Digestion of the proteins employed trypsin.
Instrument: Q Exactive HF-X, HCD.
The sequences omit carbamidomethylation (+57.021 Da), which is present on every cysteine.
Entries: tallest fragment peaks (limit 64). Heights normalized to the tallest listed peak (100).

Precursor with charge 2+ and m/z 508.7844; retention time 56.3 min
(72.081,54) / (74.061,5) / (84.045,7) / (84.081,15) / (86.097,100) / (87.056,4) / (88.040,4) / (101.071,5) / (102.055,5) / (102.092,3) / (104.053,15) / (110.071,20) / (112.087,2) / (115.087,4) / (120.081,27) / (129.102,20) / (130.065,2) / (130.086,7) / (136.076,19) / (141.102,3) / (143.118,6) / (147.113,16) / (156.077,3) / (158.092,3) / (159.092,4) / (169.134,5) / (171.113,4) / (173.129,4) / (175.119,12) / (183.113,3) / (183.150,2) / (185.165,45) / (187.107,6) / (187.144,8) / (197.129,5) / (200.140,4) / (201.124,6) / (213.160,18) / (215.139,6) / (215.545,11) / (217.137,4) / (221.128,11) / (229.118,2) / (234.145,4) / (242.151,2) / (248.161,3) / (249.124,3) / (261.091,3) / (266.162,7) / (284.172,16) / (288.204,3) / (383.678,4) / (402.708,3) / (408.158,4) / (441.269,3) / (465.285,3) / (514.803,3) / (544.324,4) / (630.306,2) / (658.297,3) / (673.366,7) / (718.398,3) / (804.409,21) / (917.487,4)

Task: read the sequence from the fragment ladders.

The precursor appears at m/z 508.7844 with charge 2+; its neutral mass is 1015.554 Da.

Start at 19.018 (water plus a proton) and follow the y series from the C-terminus:
y1 147.113: +128.095 = K
y2 284.172: +137.059 = H
y4 544.324: +260.152 = a gap (could be F + L/I, in either order)
y5 673.366: +129.042 = E
y6 804.409: +131.043 = M
y7 917.487: +113.078 = L/I
The last y ion falls 99.07 short of MH+, which corresponds to V

Partial sequence: VLME<gap 260.152>HK. Any L could be I.

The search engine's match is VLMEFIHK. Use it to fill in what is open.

Gap 260.152 -> FI (260.152)
Its calculated mass is 1015.552 Da, and the precursor gives 1015.554.

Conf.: 99%
Ions assigned: 72.081 [immonium V], 84.045 [immonium E-18], 84.081 [immonium K-17], 86.097 [immonium L/I], 102.055 [immonium E], 104.053 [immonium M], 110.071 [immonium H], 120.081 [immonium F], 129.102 [y1-18], 130.086 [y1-17], 147.113 [y1], 185.165 [a2], 213.160 [b2], 261.091 [internal ME], 266.162 [y2-18], 284.172 [y2], 402.708 [y6^2], 408.158 [internal MEF], 544.324 [y4], 673.366 [y5], 804.409 [y6], 917.487 [y7]